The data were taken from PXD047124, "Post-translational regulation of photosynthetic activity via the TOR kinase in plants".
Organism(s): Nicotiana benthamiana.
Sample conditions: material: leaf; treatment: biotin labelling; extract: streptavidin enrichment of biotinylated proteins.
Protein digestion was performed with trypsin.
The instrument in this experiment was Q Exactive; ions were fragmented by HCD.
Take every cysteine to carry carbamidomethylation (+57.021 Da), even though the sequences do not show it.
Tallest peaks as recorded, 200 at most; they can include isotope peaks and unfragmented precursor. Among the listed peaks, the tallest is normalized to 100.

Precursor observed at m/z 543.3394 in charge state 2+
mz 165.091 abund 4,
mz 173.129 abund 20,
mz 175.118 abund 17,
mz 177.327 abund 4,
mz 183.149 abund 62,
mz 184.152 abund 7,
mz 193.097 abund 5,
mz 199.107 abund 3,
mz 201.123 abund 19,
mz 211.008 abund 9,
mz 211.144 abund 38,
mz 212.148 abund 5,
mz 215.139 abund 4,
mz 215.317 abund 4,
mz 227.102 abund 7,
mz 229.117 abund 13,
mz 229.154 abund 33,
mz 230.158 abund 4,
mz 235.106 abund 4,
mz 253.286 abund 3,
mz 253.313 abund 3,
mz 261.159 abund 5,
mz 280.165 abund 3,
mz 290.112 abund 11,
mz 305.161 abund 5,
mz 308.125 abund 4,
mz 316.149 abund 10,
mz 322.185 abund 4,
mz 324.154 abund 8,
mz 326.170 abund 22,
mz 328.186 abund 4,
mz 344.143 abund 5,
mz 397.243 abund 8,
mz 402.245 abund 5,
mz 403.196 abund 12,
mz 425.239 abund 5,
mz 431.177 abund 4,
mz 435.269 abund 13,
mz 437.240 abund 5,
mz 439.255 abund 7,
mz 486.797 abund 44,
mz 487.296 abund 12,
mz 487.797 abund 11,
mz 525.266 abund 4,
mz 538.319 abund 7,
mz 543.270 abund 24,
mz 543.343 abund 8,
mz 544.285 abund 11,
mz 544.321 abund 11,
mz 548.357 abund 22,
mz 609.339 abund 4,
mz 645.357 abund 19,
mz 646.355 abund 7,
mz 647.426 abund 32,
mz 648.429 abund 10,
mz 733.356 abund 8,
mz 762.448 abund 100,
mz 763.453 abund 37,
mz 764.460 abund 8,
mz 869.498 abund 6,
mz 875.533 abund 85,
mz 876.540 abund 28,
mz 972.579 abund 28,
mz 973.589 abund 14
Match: LPLDVLIFR
ID confidence: confident
Mods: none; Monoisotopic mass: 1084.6645 Da; Precursor error: -0.2 ppm; Intensity explained: 70%; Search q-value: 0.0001; Neutral mass: 1084.664 Da
Identified fragments: y6 762.448 | y7 875.533 | a2 183.149 | y8 2+ 486.797 | b2 211.144 | y6 isotope 763.453 | y5 647.426 | y7 isotope 876.540 | y8 972.579 | y4 548.357 | int PLD 326.170 | int LD-CO 201.123 | y1 175.118 | y8 isotope 973.589 | int LD 229.117 | y3 435.269 | y8 2+ isotope 487.296 | y8 2+ 2nd isotope 487.797 | y5 isotope 648.429 | y6 2nd isotope 764.460 | b4 439.255 | a2 isotope 184.152 | b5 538.319 | y2-NH3 305.161 | int PLDV 425.239 | int IF 261.159 | b2 isotope 212.148 | int LDV 328.186 | y2 322.185